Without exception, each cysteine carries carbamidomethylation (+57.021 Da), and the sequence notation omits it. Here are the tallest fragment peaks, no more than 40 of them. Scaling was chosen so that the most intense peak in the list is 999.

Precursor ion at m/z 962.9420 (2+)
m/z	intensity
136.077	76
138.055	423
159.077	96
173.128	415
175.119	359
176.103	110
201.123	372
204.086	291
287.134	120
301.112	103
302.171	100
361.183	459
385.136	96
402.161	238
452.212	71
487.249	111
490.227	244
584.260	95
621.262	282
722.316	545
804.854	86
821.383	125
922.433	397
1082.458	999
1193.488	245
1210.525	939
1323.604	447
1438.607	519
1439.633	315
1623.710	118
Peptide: SLTGQDLQCTVTMEGER
How sure: 0.99
Elemental formula: C76H129N23O31S2 | Error: +1.5 ppm | Matched intensity: 77% | Source protein: Uncharacterized protein (DPMN_000739, A0A9D4MH89) | Location: 74-90 | Neutral mass: 1923.869 Da
Peak assignments: 1082.458 is y9; 1210.525 is y10; 722.316 is y6; 361.183 is y3; 1323.604 is y11; 173.128 is a2; 922.433 is y8; 201.123 is b2; 175.119 is y1; 621.262 is y5; 1193.488 is y10-NH3; 490.227 is y4; 402.161 is int(TGQD); 821.383 is y7; 287.134 is y2-NH3; 1623.710 is y14; 487.249 is b5; 301.112 is int(GQD); 302.171 is b3; 159.077 is int(TG); 584.260 is b6-H2O

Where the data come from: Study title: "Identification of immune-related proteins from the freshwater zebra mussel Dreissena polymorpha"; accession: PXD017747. The specimen is from Dreissena polymorpha. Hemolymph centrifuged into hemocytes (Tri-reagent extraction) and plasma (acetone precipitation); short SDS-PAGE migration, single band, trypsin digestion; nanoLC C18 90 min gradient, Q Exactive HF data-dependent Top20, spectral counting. Enzyme: trypsin. Instrument for these spectra: Q Exactive HF.